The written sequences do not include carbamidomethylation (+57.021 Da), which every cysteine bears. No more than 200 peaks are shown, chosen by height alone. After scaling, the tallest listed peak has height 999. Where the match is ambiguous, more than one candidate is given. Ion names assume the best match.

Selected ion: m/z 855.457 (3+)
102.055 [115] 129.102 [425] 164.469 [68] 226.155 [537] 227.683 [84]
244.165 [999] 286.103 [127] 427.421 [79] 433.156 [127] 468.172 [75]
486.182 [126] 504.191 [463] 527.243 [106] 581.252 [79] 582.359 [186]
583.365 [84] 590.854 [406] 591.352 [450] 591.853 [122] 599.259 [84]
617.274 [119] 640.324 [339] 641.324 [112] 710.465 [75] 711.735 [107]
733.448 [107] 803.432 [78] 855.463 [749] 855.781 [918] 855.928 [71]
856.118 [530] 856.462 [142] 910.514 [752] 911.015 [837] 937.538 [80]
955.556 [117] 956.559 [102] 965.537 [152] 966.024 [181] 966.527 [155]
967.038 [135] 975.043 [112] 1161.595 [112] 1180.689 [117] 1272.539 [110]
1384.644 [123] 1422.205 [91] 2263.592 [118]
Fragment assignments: y2 = 244.165, y17^2+ isotope = 911.015, y17^2+ = 910.514, y2-H2O = 226.155, b5 = 504.191, y11^2+ isotope = 591.352, y1-H2O = 129.102, y11^2+ = 590.854, PKEGDI internal = 640.324, y5 = 582.359, y18-NH3^2+ = 966.024, y18-NH3^2+ isotope = 966.527, y18-H2O^2+ = 965.537, b3-H2O = 286.103, b4 = 433.156, b5-H2O = 486.182, b13 = 1384.644, y11^2+ 2nd isotope = 591.853, b6 = 617.274, y9 = 955.556, y11 = 1180.689, Imm-E = 102.055, PKEGDI internal isotope = 641.324, PKEGD internal = 527.243, y9 isotope = 956.559, b6-H2O = 599.259, y5 isotope = 583.365, y9-H2O = 937.538
Ranking:
- SSEEAIQPKEGDIPKSSAKPIQPK, 90%
Calculated mass: 2563.3493 Da; Intensity explained: 66%; Backbone bonds with an ion: 8 of 23; Protein: Thioredoxin domain-containing protein 2 (TXNDC2, Q86VQ3); Protein's organism: Homo sapiens; Neutral mass: 2563.349 Da; Order taken from the database: S1-E4, P8-I13, P14-K15, S16-K19, P20-Q22, P23-K24

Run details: Organism(s): Homo sapiens. Experimental condition: material: ejaculated spermatozoa. The peptides come from proteins digested with trypsin. The fragments were produced by HCD.